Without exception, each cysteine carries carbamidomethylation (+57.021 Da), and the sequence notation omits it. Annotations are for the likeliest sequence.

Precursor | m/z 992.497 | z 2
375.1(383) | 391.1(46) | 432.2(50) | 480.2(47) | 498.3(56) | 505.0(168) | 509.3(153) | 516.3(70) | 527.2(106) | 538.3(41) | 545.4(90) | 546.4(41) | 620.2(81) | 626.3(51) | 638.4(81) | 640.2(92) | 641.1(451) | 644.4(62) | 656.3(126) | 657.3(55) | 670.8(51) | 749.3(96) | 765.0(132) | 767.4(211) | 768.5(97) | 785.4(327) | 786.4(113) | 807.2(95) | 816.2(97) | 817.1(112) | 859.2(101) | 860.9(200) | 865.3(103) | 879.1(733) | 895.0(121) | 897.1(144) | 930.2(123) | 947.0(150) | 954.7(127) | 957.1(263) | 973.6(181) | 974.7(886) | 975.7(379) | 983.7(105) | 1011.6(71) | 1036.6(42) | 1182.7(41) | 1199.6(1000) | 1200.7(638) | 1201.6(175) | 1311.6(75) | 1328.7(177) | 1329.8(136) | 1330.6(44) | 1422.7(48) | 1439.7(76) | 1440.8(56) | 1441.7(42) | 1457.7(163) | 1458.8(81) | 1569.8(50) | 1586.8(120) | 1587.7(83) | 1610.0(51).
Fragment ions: 432.2 = y4+, 545.4 = y5+, 644.4 = y6+, 973.6 = y9+, 1199.6 = y11+, 1328.7 = y12+, 1457.7 = y13+, 1586.8 = y14+, 527.2 = b4+, 656.3 = b5+, 785.4 = b6+, 1011.6 = b8+, 626.3 = y6-H2O+, 1182.7 = y11-NH3+, 1311.6 = y12-NH3+, 1569.8 = y14-NH3+, 509.3 = b4-H2O+, 638.4 = b5-H2O+, 767.4 = b6-H2O+, 865.3 = b7-NH3+, 1422.7 = b12-NH3+, 983.7 = p-H2O++, 546.4 = y5+ isotope, 657.3 = b5+ isotope, 768.5 = b6-H2O+ isotope, 786.4 = b6+ isotope, 1200.7 = y11+ isotope, 1329.8 = y12+ isotope, 1458.8 = y13+ isotope, 1587.7 = y14+ isotope
Top hit: (fo)-IQKEEEPENNTVIEGVK - 75%; or IQK(fo)EEEPENNTVIEGVK - 10%
Protein: SWI/SNF complex subunit SWI3 (SWI3, P32591); Residues: 166-182; Measured neutral mass: 1982.979 Da

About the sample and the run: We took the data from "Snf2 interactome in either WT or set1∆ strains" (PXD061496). The sample under study is from Saccharomyces cerevisiae. The sample: material: Snf2-GFP affinity purification; extract: GFP nanobody pull-down, in-gel trypsin digest. Proteins were subjected to digestion with trypsin. The mass spectrometer used for acquisition was Orbitrap Fusion. Fragment tolerance: 0.5 m/z.